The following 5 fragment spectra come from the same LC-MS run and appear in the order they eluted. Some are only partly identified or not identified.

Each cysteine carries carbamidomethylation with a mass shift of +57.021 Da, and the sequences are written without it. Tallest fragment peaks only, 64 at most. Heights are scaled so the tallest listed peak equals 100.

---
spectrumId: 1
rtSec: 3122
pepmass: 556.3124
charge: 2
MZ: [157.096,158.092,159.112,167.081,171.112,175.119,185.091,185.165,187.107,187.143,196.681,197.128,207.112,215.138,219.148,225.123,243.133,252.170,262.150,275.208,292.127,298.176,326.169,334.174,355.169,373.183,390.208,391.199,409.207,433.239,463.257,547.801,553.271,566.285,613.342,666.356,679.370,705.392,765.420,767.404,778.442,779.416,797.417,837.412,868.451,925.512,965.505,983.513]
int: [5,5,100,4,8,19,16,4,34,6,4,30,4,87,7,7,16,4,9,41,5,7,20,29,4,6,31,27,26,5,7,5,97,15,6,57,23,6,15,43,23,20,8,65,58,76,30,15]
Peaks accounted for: a2 = 159.112, b2 = 187.107, y2 = 275.208, b3 = 334.174, b4 = 433.239, y8++ = 463.257, parent-NH3++ = 547.801, y5 = 566.285, y6 = 679.370, y7 = 778.442, b8 = 837.412, y8 = 925.512, b9 = 965.505
Proposed peptide: SVFVIGPDKK plus a sodium ion in place of a proton (+21.982 Da), site not determined
Assignment confidence: 90%
Next best: n/a
Neutral mass: 1110.610 Da

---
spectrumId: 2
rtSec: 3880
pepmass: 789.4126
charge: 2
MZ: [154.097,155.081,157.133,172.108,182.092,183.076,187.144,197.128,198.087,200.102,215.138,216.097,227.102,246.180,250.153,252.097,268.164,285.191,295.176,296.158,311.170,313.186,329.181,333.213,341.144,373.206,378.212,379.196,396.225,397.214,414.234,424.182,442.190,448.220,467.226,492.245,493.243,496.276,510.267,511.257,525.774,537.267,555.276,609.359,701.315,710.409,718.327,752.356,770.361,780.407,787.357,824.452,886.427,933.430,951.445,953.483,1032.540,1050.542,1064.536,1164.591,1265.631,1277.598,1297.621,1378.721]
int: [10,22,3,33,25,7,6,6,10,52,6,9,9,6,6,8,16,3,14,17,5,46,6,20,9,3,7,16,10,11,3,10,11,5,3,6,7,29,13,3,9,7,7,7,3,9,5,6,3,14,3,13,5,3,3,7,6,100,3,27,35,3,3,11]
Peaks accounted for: no ion series assigned
Proposed peptide: unassigned
Neutral mass: 1576.811 Da

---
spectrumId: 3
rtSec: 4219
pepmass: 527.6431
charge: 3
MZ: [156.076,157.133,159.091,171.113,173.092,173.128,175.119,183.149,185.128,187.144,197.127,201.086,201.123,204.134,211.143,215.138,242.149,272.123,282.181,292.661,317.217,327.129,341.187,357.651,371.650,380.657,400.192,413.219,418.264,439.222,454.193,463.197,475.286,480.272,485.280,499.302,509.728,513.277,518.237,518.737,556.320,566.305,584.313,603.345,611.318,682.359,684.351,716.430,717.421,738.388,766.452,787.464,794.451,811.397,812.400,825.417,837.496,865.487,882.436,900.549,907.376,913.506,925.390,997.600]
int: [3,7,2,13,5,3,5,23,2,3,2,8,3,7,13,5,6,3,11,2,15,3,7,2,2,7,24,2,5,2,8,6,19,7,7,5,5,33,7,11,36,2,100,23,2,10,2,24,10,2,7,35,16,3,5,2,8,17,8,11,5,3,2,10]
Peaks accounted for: no ion series assigned
Proposed peptide: unassigned
Neutral mass: 1579.907 Da

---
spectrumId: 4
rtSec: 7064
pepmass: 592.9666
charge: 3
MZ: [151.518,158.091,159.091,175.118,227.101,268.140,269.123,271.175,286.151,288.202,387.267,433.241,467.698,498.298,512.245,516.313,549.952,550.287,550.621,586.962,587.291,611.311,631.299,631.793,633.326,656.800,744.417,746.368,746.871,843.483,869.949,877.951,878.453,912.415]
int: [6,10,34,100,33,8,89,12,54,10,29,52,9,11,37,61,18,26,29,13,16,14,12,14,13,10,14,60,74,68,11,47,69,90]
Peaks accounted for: y1-NH3 = 158.091, Imm-W = 159.091, y1 = 175.118, internal-PE = 227.101, b2-H2O = 268.140, b2-NH3 = 269.123, y2-NH3 = 271.175, b2 = 286.151, y2 = 288.202, y3 = 387.267, b7++ = 467.698, y4-H2O = 498.298, b4 = 512.245, y4 = 516.313, y13+++ = 549.952, y13+++ M+1 = 550.287, y13+++ M+2 = 550.621, parent-H2O+++ = 586.962, parent-NH3+++ = 587.291, b5 = 611.311, b10++ = 631.299, y10++ = 633.326, y6 = 744.417, y12++ = 746.368, y12++ M+1 = 746.871, y7 = 843.483
Proposed peptide: ERPEVWDVLDEVIR + a sodium ion in place of a proton (+21.982 Da) (site open)
Assignment confidence: 90%
Next best: n/a
Neutral mass: 1775.878 Da

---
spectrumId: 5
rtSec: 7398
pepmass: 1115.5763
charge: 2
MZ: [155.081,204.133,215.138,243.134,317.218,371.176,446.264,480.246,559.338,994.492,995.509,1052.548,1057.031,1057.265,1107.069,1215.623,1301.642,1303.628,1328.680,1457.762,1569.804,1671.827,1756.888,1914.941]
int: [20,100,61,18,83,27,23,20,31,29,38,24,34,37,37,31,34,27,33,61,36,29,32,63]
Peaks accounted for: no ion series assigned
Proposed peptide: unidentified
Neutral mass: 2229.138 Da

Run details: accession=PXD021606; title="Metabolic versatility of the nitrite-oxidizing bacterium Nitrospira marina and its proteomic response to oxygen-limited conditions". Source species: Nitrospira marina Nb-295. Nitrospira marina Nb-295 genome was analysed and its physiology tested; the proteome was compared between cultures grown at atmospheric O2 (~200 µM) and O2-limiting conditions (~5.6 µM). Cells were harvested in exponential growth from replicate cultures of each treatment and analysed by shotgun proteomics with spectral counting. Filtered fixed cells lysed in SDS buffer; tube-gel trypsin digestion with reduction/alkylation; nanoLC C18 160 min gradient on Q Exactive Orbitrap, data-dependent top 15 MS/MS, m/z 380-1580. Sample conditions: strain: Nb-295; material: cells. Peptides were produced with trypsin as the protease. The spectra were recorded on Q Exactive.